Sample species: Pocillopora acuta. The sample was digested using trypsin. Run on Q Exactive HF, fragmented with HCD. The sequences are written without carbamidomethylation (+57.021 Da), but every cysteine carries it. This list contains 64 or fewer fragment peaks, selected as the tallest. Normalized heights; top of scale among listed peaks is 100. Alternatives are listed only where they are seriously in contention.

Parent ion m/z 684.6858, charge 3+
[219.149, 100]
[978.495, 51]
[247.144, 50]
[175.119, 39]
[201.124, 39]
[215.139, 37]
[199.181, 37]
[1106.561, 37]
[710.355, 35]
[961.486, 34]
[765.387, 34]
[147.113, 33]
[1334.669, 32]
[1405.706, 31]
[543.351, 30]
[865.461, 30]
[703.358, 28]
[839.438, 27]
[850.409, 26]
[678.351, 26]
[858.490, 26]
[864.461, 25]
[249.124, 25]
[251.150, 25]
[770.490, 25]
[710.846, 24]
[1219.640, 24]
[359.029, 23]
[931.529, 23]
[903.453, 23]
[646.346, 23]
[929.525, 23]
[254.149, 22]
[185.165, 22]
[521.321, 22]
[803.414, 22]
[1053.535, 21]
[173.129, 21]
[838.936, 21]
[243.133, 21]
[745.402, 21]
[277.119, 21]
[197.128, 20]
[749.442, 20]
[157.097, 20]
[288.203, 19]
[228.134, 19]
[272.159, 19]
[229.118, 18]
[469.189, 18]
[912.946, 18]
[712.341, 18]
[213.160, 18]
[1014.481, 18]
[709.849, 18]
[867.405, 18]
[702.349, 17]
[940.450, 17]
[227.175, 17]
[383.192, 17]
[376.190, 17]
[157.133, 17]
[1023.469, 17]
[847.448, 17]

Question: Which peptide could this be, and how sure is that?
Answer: VFEASLADLQNDEVAFRK
Match probability: 99%

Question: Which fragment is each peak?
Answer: y1 = 147.11, a2 = 219.15, b2 = 247.14, ASL-H2O internal = 254.15, ASL internal = 272.16, b3 = 376.19, y4 = 521.32, y12^2 = 703.36, y14^2 = 803.41, y15^2 = 838.94, y15^2+i = 839.44, y7 = 864.46, y16^2 = 903.45, y8 = 978.50, y9 = 1106.56, y10 = 1219.64, y11 = 1334.67, y12 = 1405.71

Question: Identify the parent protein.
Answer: Small ribosomal subunit protein eS1 (pdam_00008711, A0A3M6TFZ6, Pocillopora damicornis), residues 65 to 82.